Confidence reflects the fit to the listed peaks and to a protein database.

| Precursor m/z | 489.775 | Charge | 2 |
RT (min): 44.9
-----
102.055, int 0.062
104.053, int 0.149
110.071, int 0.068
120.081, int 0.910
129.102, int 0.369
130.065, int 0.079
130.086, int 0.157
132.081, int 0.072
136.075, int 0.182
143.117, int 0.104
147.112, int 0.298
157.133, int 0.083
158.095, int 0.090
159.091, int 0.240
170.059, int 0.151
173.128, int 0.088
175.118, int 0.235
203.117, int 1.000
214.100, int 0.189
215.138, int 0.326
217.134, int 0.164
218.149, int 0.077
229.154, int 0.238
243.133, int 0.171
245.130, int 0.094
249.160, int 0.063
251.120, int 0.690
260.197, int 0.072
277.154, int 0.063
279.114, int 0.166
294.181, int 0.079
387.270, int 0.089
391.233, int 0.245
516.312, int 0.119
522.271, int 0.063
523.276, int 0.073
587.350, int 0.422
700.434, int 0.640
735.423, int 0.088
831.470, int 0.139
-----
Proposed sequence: FMLAEVLR (confidence 99%)
Modified residues: none; Share of listed intensity explained: 47%; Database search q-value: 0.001; From protein: Methyltransferase type 11 domain-containing protein (PCOR1329_LOCUS63368, A0ABN9W282); Neutral mass: 977.535 Da; Order taken from the database: V6-L7
Fragment matches: y1 = 175.118, y3 = 387.270, y4 = 516.312, y5 = 587.350, y5(2+) = 294.181, y6 = 700.434, y7 = 831.470, b2 = 279.114, y1-NH3 = 158.095, a2 = 251.120, int ML-CO = 217.134, int ML = 245.130, Imm-E = 102.055, Imm-M = 104.053, Imm-F = 120.081

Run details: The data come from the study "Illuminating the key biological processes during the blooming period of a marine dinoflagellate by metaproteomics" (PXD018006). Derived from Prorocentrum donghaiense. The sample: material: cells (field phytoplankton); setting: coastal sea, dinoflagellate bloom area; extract: tryptic peptides, high-pH reversed-phase fraction. Digestion: trypsin. Precursors were fragmented using HCD; instrument: Q Exactive HF.